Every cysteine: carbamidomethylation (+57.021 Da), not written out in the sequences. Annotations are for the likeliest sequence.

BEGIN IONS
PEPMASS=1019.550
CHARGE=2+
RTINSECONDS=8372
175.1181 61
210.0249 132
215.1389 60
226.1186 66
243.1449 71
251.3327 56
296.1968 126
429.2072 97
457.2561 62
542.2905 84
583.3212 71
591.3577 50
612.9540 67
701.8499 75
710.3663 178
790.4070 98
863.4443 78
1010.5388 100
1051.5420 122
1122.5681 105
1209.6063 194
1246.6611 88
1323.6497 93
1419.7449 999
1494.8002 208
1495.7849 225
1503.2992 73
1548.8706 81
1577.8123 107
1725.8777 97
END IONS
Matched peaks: 175.1181 is y1+, 1051.5420 is y8+, 1122.5681 is y9+, 1209.6063 is y10+, 1419.7449 is y12+, 710.3663 is y12++, 1577.8123 is y14+, 215.1389 is b2+, 701.8499 is y12-NH3++, 296.1968 is b3-H2O+, 1010.5388 is precursor-H2O++
Likeliest peptide: LTVFGTPLSALNMNEFKR
Assignment confidence: very likely, 90%
Intensity explained: 54%
Bond coverage: 7 of 17
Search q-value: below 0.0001
Neutral mass: 2037.085 Da
Order not fixed by the main ion series: L1-T2, V3-F4, G5-T6, P7-L8, L11-K17

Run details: The biological material was derived from Caenorhabditis elegans. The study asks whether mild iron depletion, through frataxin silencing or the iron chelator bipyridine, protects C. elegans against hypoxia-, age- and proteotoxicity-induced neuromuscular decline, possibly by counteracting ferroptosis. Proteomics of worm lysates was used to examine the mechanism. Sample details: material: whole worms; extract: tryptic digest of worm lysate. Proteins were subjected to digestion with trypsin. Recorded on Q Exactive.